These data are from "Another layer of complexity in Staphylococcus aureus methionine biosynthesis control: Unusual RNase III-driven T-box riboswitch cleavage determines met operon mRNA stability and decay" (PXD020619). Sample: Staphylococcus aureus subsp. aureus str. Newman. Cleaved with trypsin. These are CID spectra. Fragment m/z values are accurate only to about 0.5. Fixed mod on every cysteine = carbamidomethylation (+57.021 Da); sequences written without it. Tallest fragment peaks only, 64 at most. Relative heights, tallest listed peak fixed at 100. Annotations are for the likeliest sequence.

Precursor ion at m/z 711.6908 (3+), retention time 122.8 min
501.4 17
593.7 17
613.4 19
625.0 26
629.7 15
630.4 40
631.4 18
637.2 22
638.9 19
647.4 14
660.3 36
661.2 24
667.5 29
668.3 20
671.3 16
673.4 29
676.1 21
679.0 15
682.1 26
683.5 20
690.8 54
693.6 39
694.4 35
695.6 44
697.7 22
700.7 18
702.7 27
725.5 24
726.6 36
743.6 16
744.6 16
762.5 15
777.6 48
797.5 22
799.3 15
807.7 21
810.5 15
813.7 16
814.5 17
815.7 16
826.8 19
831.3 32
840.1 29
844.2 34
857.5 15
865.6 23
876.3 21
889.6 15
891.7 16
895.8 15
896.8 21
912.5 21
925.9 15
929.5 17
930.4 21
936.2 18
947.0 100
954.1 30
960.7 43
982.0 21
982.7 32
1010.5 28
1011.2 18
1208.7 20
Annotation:
b13++ or y12-H2O++: 695.6
y17++: 960.7
y5: 630.4
b12++: 660.3
b7: 726.6
y15++: 840.1
y16++: 896.8
y8-NH3: 912.5
b6: 613.4
y5 M+1: 631.4
y8: 929.5
y7: 814.5
y4: 501.4
b14-H2O++ or y6: 743.6
b8-NH3: 810.5
b17++: 925.9
Best hit: VNQIGTLTETFDAIEM(ox)AQK(+8), 99%
Backbone bonds with an ion: 10 of 18
Measured neutral mass: 2132.051 Da
Residues whose order the peaks leave open: V1-N2, G5-T6, T8-F11, A13-I14, M16-A17, Q18-K19